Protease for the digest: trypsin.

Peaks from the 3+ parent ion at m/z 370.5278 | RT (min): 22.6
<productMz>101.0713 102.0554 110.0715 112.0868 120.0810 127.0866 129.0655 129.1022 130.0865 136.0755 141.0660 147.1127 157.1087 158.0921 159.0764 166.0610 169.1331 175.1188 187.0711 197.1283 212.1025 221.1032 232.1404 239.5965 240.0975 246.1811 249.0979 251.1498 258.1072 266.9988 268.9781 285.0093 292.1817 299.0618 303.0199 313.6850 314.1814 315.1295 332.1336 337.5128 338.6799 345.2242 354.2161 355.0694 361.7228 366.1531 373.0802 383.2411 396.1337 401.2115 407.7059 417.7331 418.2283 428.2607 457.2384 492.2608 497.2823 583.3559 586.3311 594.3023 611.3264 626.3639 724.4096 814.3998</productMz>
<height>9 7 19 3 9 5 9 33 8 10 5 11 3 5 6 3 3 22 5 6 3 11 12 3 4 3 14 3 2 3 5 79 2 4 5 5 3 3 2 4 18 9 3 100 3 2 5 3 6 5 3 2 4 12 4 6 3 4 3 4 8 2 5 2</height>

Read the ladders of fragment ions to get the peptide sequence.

Precursor at m/z 370.5278 and 3+, hence neutral mass 1108.562 Da.

y series | from C-terminus | start H2O + H+ (19.018):
y1 147.1127: +128.0949 = K
y2 246.1811: +99.0684 = V
y3 383.2411: +137.0600 = H
y4 497.2823: +114.0412 = N
y5 611.3264: +114.0441 = N
y6 724.4096: +113.0832 = L/I
From the final y ion to the full peptide (MH+): 385.16 = an open gap

Start at 1.007 (a proton) and follow the b series from the N-terminus:
b? 129.0655: +128.0582 = a gap that could be Q, or A + G
b? 258.1072: +129.0417 = E

Given the precursor mass, the b ion at 258.1072 and the y ion at 724.4096 break bonds that are 128.06 apart: Q

The steps fix <128.0582>EQLNNHVK, where a mass stands for residues that they leave open. Each L may be isoleucine.

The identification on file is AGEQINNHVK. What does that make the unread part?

AG weighs 128.059, for the gap of 128.0582.
Calculated mass 1108.563 Da; observed 1108.562 Da.

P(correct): 0.99
What each peak is: a2 = 101.07, immonium E = 102.06, immonium H = 110.07, b2 = 129.07, y1-H2O = 129.10, y1-NH3 = 130.09, y1 = 147.11, b3-H2O = 240.10, y2 = 246.18, b3 = 258.11, y3 = 383.24, y7-NH3++ = 418.23, y4 = 497.28, y5-NH3 = 594.30, y5 = 611.33, y6 = 724.41